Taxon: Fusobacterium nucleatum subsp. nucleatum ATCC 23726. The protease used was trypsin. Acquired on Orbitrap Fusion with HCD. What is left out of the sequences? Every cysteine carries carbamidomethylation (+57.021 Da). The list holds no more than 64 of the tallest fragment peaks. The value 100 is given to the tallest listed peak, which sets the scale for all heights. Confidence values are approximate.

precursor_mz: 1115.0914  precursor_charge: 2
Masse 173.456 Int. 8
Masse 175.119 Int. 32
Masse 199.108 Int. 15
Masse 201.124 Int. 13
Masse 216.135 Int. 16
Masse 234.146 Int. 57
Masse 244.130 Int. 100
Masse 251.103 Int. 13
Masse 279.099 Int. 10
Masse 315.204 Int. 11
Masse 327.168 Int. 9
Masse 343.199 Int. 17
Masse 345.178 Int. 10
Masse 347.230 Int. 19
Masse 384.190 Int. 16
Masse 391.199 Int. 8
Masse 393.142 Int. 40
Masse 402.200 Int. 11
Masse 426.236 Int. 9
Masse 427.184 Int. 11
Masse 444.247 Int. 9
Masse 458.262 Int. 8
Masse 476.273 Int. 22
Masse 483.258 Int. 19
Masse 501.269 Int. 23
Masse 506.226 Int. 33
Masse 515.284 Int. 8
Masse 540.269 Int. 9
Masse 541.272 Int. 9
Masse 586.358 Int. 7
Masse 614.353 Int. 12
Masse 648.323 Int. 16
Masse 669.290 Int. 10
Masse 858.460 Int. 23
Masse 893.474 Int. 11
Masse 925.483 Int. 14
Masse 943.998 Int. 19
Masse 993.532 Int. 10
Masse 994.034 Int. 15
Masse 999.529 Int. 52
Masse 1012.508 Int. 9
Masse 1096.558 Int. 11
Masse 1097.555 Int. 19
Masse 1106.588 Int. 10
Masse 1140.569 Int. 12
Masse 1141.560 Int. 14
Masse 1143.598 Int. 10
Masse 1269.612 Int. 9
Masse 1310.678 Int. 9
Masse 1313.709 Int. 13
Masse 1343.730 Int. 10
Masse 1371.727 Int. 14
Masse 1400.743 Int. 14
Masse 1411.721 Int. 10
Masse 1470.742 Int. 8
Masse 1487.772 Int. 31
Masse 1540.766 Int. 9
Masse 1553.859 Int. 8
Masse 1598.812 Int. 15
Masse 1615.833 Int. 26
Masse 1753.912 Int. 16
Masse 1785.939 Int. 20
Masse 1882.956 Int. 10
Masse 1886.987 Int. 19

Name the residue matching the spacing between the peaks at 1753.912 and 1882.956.
The gap is 129.044, which matches glutamate (E), residue mass 129.043.

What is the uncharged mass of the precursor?
The m/z less the proton mass (1.00728), all multiplied by 2, is 2228.168 Da.

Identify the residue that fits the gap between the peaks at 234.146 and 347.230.
Observed 113.084, residue mass 113.084, matched to leucine or isoleucine (L/I).

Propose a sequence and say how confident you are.
SGVVTGIQSSGLREPLGDEISK
Confidence: confident, 99%
Runners-up: none close

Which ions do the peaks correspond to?
234.146: y2, 347.230: y3, 476.273: y4, 648.323: y6, 858.460: y8, 1143.598: y10, 1313.709: y12, 1400.743: y13, 1487.772: y14, 1615.833: y15, 1785.939: y17, 893.474: y17^2, 1886.987: y18, 943.998: y18^2, 993.532: y19^2, 244.130: b3, 343.199: b4, 444.247: b5, 501.269: b6, 614.353: b7, 1371.727: b14, 1753.912: b18, 1882.956: b19, 458.262: y4-18, 1470.742: y14-17, 1598.812: y15-17, 426.236: b5-18, 483.258: b6-18, 216.135: a3, 315.204: a4, 586.358: a7, 1343.730: a14, 1106.588: precursor-17^2, 201.124: internal-VT, 345.178: internal-SSGL, 994.034: y19^2 iso1

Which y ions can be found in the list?
y2, y3, y4, y6, y8, y10, y12, y13, y14, y15, y17, y18 and y19.

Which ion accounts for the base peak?
m/z: 244.130 | Ion: b3 | Description: the first 3 residues (SGV), charge 1+

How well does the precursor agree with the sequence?
Since the calculated m/z is 1115.0897, the error works out to +1.5 ppm.